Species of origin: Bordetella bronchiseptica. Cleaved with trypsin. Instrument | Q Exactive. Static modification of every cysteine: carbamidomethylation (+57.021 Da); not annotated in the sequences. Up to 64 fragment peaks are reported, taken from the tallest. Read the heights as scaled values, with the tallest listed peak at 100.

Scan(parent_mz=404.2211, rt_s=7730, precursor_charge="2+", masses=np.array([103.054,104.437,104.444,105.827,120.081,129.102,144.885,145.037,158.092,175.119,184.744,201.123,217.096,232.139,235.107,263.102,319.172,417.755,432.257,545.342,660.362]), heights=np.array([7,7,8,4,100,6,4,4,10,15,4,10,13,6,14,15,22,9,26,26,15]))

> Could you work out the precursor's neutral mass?
806.428 Da. Working: subtract the proton mass 1.00728 from the m/z, then multiply by 2.

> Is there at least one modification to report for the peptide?
No reportable modification.

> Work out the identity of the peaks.
mz,ion
175.119,y_1 +R
232.139,y_2 +G
319.172,y_3 +S
432.257,y_4 +L
545.342,y_5 +L
660.362,y_6 +D
263.102,b_2 +FD
158.092,y_1-NH3
235.107,a_2
201.123,LS internal
120.081,imm. F

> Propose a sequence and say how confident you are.
FDLLSGR
Certainty: very high, 99%
Other contenders: none close

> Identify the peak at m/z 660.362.
Ion: y_6. m/z: 660.362. Corresponds to the last 6 residues (DLLSGR), charge 1+.

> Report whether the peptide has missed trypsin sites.
None.

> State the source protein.
Outer membrane protein assembly factor BamB (bamB, A0ABR4RC21), residues 86 to 92.

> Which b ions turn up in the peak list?
b2.